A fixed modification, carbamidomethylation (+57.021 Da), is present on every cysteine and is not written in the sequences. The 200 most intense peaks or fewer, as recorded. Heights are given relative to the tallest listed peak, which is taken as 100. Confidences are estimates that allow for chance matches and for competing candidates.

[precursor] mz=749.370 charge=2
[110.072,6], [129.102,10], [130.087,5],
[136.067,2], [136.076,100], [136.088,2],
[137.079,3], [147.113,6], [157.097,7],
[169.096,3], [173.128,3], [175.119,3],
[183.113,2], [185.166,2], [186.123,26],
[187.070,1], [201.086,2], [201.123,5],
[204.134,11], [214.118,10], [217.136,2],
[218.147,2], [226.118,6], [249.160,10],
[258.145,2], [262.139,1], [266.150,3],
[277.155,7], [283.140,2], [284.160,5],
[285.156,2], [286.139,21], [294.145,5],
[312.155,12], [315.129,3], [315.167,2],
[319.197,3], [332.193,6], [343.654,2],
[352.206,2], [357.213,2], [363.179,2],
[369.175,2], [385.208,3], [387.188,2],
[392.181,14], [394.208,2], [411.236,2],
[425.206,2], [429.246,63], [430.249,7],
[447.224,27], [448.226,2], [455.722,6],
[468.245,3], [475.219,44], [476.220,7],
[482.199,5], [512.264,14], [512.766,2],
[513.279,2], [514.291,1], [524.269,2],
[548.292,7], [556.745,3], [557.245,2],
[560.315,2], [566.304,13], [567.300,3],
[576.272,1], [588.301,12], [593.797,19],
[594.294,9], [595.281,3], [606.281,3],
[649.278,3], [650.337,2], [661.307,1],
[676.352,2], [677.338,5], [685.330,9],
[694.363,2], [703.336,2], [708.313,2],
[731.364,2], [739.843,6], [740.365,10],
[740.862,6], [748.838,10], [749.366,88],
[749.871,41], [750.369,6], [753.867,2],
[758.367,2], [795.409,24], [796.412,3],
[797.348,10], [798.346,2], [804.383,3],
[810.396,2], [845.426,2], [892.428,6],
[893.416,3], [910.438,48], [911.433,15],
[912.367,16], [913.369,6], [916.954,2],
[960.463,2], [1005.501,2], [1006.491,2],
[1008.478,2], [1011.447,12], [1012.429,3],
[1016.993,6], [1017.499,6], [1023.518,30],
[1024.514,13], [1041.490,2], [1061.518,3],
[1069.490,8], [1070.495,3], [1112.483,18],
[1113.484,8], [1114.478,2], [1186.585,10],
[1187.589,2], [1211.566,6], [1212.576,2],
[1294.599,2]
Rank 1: [Gln->pyro-Glu]-QSIYLDTQHPQGK (99%)
From protein: Titin (PSYICH_LOCUS13344, A0A9P0D1M7)
Measured neutral mass: 1496.725 Da
Peaks accounted for: immonium H (110.072); y1-18 (129.102); y1-17 (130.087); immonium Y (136.076); immonium Y 13C (137.079); y1 (147.113); internal-SI-28 (173.128); internal-SI-18 (183.113); y2-18 (186.123); internal-SI (201.123); y2 (204.134); internal-PQ (226.118); internal-IY-28 (249.160); internal-IY (277.155); internal-PQG (283.140); a3 (284.160); b3-18 (294.145); b3 (312.155); y3-17 (315.167); y3 (332.193); internal-QHP (363.179); internal-YLD (392.181); y4-18 (411.236); y4 (429.246); y4 13C (430.249); a4 (447.224); a4 13C (448.226); y8^2 (455.722); b4 (475.219); b4 13C (476.220); internal-DTQH (482.199); y9^2 (512.264); y9^2 13C (512.766); y5 (566.304); b5 (588.301); y10^2 (593.797); y10^2 13C (594.294); y11^2 (650.337); y6-17 (677.338); y6 (694.363); b6 (703.336); p-18^2 (740.365); p-18^2 13C (740.862); p^2 (749.366); p^2 13C (749.871); p^2 13C2 (750.369); y7 (795.409); y7 13C (796.412); b7 (804.383); y8-18 (892.428); y8-17 (893.416); y8 (910.438); y8 13C (911.433); y9-18 (1005.501); y9-17 (1006.491); y9 (1023.518); y9 13C (1024.514); b9 (1069.490); b9 13C (1070.495); y10 (1186.585); y10 13C (1187.589); b11 (1294.599)

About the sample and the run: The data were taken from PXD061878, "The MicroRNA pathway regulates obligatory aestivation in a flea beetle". The sample was obtained from Psylliodes chrysocephalus. Sample details: material: whole body, adult females (pool of 4). Peptides were generated by digestion with trypsin. MS instrument: Q Exactive | fragmentation: HCD.